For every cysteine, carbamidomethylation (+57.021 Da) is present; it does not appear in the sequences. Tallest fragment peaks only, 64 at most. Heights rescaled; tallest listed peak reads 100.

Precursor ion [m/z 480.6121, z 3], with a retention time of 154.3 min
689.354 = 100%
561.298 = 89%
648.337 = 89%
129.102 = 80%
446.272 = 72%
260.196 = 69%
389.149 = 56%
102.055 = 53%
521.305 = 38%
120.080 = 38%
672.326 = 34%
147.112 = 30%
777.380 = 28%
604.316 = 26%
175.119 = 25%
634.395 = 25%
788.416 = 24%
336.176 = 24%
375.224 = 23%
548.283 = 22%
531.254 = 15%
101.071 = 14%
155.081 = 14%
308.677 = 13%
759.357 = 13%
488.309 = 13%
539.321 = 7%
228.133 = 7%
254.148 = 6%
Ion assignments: [(175.12, "y1 +R"), (446.27, "y4 +GTL"), (561.30, "y5 +D"), (689.35, "y6 +Q"), (788.42, "y7 +V"), (155.08, "b2 +GP"), (254.15, "b3 +V"), (539.32, "b6 +ATI"), (672.33, "y6-NH3"), (336.18, "y6-H2O++"), (521.31, "b6-H2O"), (634.40, "b7-H2O"), (228.13, "int(VQ)"), (101.07, "imm(Q)")]
First choice: GPVATILVQDGTLR, 0.99
Modified residues: none
Molecular formula: C63H110N18O20
Calculated monoisotopic mass: 1438.8144 Da
Precursor error: +0.1 ppm
Matched intensity: 46%
Bonds covered: 8 of 13
Organism: Pseudomonas putida
Stretches of unproven order: G1-P2, A4-I6, G11-L13
Probable second peptide in the scan: TKGFNLECLDLK [z=3] - y1 147.11, y2 260.20, y3 375.22, y4 488.31, b5 548.28, y5 648.34, y6 777.38

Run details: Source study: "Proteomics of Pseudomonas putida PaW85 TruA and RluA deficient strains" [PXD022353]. The sample was prepared from Pseudomonas putida KT2440. The peptides come from proteins digested with trypsin. Instrument | LTQ Orbitrap XL.